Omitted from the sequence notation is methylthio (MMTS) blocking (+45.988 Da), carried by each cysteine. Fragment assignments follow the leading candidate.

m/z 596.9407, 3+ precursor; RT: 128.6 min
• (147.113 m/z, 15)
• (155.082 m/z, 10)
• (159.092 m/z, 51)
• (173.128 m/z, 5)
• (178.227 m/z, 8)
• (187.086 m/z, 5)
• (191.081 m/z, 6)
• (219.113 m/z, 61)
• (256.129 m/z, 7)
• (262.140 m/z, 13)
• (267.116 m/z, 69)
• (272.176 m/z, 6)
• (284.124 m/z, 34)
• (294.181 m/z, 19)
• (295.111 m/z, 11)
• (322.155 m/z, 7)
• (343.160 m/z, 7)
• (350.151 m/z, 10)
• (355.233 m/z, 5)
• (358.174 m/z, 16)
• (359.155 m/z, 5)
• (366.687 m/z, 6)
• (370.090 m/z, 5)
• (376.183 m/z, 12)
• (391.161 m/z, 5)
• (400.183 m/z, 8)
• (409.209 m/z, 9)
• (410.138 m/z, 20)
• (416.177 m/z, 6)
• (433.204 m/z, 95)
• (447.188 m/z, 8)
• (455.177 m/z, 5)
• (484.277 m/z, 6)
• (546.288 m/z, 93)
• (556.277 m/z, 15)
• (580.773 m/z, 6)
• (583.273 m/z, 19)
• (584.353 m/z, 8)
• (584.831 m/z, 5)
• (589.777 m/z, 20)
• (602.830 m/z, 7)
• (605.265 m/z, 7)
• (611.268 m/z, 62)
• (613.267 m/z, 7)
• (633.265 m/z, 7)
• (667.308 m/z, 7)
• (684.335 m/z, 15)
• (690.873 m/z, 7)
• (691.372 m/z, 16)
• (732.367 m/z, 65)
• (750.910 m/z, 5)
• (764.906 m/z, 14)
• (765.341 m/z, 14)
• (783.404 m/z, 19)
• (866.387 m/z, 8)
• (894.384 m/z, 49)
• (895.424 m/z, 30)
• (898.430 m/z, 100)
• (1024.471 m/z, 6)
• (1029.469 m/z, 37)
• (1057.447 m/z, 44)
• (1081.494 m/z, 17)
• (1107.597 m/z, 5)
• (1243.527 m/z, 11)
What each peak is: 147.113 = y1, 155.082 = int PG, 159.092 = immonium W, 262.140 = y2, 284.124 = int PGE, 322.155 = int YW-CO, 350.151 = int YW, 358.174 = y3-H2O, 359.155 = y3-NH3, 366.687 = y6^2, 370.090 = int YCG, 376.183 = y3, 400.183 = int LGND, 416.177 = y4-NH3, 433.204 = y4, 447.188 = int PGEY, 546.288 = y5, 580.773 = y10-H2O^2, 583.273 = a5, 589.777 = y10^2, 611.268 = b5, 613.267 = b10-H2O^2, 633.265 = int PGEYW, 732.367 = y6, 765.341 = b7, 866.387 = a8, 894.384 = b8, 895.424 = y7, 1024.471 = y8, 1057.447 = b9, 1081.494 = y9, 1243.527 = b10
Ranking:
1. KYCGLPGEYWLGNDK - very strong
Modified residues: only the fixed ones
Error: -0.5 ppm
Source protein: Fibrinogen beta chain (Fgb, Q8K0E8)
Protein positions: 304-318
Species: Mus musculus
Observed mass: 1787.800 Da
Residues the ladder does not order: K1-L5

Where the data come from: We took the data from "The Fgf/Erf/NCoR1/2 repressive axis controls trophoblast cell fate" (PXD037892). Sample: Mus musculus. Conditions of this sample: strain: TSGFP trophoblast stem cell line; material: trophoblast stem cells; genotype: Tbl1x-3xFlag overexpression; treatment: PD0325901; dose: 3 µM; extract: anti-FLAG co-immunoprecipitation of nuclear extract, on-bead digest; method: Orbitrap Fusion Lumos. Peptides were generated by digestion with trypsin. Ion dissociation was performed by HCD.